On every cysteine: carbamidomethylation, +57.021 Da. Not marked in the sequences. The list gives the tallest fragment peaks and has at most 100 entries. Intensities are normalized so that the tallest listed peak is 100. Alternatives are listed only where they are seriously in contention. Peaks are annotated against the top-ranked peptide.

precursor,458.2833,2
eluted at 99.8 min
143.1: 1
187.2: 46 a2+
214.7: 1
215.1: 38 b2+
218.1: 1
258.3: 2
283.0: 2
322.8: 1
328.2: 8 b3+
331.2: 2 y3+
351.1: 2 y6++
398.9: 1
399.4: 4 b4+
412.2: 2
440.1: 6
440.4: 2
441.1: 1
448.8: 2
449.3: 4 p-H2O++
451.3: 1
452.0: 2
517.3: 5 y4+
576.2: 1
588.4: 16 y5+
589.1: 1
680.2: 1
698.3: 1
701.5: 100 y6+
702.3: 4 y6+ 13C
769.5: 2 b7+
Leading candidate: TLLAWLAK
Assignment confidence: confident, 99%
Other candidates: none
Mods: none | Calculated mass: 914.5589 Da | Precursor error: -7.5 ppm | Intensity explained: 88% | Bonds covered: 5 of 7 | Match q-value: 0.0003 | Source protein: Cyclopropane-fatty-acyl-phospholipid synthase (AB1Y20_011398, A0AB34ILR9) | Precursor neutral mass: 914.552 Da | Order not shown by the fragments: T1-L2, L6-A7

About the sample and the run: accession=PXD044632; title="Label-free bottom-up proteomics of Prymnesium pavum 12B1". The sample material stems from Prymnesium parvum. The sample: strain: 12B1; material: lyophilized cell pellet; extract: tryptic peptides (urea/SDS lysate). Proteins were proteolysed with trypsin. Acquisition details: instrument Orbitrap Fusion, fragmentation CID. Fragment tolerance: 0.5 m/z.